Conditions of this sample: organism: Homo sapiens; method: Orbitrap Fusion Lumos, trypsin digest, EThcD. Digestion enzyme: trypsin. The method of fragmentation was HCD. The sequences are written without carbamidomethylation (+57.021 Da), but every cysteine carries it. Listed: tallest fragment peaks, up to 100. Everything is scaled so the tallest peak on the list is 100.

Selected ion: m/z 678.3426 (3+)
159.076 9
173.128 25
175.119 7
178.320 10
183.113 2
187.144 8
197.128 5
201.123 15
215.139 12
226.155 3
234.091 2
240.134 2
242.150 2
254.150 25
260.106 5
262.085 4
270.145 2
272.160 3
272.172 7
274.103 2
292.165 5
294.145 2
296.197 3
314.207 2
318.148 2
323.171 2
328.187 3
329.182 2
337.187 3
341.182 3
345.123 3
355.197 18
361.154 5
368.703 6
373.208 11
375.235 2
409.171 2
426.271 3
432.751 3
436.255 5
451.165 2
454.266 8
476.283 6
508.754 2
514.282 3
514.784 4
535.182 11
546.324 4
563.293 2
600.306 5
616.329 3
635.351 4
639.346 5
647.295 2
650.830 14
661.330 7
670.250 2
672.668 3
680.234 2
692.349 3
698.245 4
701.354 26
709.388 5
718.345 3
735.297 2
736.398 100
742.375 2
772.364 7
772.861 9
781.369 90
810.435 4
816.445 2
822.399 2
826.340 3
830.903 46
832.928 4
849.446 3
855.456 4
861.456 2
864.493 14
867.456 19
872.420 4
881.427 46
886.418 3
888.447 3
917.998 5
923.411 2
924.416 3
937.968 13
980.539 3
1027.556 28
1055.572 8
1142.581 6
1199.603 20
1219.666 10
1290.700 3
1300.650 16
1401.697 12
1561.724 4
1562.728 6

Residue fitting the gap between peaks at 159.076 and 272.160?
The separation is 113.084, consistent with leucine or isoleucine (L/I) at residue mass 113.084.

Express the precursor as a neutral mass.
Neutral mass = 3 × (m/z − 1.00728) = 2032.006 Da.

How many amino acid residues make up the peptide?
Residues: 18.

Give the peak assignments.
{"159.076": "b2", "173.128": "internal TV-CO", "175.119": "y1", "183.113": "internal TV-H2O", "187.144": "internal TL-CO", "197.128": "internal TL-H2O", "201.123": "internal TV", "215.139": "internal TL", "226.155": "internal KP", "234.091": "internal CT-CO", "254.150": "b3-H2O", "260.106": "internal VC", "262.085": "internal CT", "272.160": "b3", "274.103": "internal TGD", "292.165": "internal YK", "296.197": "internal LTV-H2O", "314.207": "internal LTV", "355.197": "b4-H2O", "361.154": "internal TVC", "368.703": "y6^2+", "373.208": "b4", "375.235": "y3", "432.751": "y7^2+", "454.266": "b5-H2O", "476.283": "y4", "514.282": "y8^2+", "600.306": "y10^2+", "639.346": "y5", "650.830": "y11^2+", "672.668": "precursor-NH3^3+", "692.349": "y12-H2O^2+", "701.354": "y12^2+", "736.398": "y6", "772.364": "y13-H2O^2+", "772.861": "y13-NH3^2+", "781.369": "y13^2+", "830.903": "y14^2+", "864.493": "y7", "872.420": "y15-H2O^2+", "881.427": "y15^2+", "937.968": "y16^2+", "1027.556": "y8", "1142.581": "y9", "1199.603": "y10", "1300.650": "y11", "1401.697": "y12", "1561.724": "y13", "1562.728": "y13 isotope"}

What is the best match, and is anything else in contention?
GTLTVCTTGDYKPYTSLR, probability 0.90

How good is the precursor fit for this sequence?
Against the calculated m/z of 678.3385, the error is +6.1 ppm.